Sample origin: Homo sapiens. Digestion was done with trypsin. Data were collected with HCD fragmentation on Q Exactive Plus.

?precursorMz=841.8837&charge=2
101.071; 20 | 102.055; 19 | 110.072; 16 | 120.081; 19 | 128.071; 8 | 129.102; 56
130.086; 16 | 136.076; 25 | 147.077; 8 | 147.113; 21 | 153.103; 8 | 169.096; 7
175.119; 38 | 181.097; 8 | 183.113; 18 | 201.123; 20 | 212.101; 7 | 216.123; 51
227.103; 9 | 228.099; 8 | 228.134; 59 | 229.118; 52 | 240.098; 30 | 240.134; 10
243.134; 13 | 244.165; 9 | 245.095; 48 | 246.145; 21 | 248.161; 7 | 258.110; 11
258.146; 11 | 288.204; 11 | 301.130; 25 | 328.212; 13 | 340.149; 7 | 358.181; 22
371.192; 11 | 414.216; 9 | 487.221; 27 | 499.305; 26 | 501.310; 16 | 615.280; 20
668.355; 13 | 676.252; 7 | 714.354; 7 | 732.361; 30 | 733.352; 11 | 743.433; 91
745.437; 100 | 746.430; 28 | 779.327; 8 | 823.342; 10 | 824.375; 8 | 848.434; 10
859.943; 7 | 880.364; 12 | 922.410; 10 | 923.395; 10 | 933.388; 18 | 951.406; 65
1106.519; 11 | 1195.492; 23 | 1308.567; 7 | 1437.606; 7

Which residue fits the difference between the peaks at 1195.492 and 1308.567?
It works out to 113.075, which fits leucine or isoleucine (L/I) (residue mass 113.084).

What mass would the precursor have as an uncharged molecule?
1681.753 Da, from (m/z − 1.00728) × 2.

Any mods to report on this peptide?
Yep: oxidation on M10.

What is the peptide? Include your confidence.
KEDYNETAPM(ox)LEQV 99%

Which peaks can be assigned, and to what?
101.071 = imm Q, 102.055 = imm E, 136.076 = imm Y, 228.134 = y2-H2O, 229.118 = y2-NH3, 240.134 = b2-H2O, 246.145 = y2, 258.146 = b2, 358.181 = internal PM(ox)L, 371.192 = internal LEQ, 487.221 = internal PM(ox)LE, 615.280 = internal PM(ox)LEQ, 714.354 = y6-H2O, 732.361 = y6, 779.327 = b6, 880.364 = b7, 933.388 = b8-H2O, 951.406 = b8, 1195.492 = b10, 1308.567 = b11, 1437.606 = b12

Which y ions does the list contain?
y2 and y6.

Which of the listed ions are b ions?
b2, b6, b7, b8, b10, b11 and b12.